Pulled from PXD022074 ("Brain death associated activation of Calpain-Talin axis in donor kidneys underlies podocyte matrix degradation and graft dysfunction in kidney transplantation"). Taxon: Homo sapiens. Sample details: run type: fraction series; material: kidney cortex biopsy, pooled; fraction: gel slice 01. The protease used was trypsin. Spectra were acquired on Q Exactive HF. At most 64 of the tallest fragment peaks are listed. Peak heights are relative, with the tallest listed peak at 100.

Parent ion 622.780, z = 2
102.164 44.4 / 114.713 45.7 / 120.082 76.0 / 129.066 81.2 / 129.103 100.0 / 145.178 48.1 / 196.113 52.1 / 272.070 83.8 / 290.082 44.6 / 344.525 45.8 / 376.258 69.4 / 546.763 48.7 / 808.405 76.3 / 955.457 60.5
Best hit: EC[+57.0215]FESSETKK
Assignment confidence: 90%
Modified residues: carbamidomethylation on C2 | Share of listed intensity explained: 58% | Taxon: Homo sapiens | Residues the ladder does not order: E1-C2, E4-E7, T8-K10
Identified fragments:
F immonium	120.082
y1-H2O	129.103
b2-H2O	272.070
b2	290.082
y3	376.258
y7	808.405
y8	955.457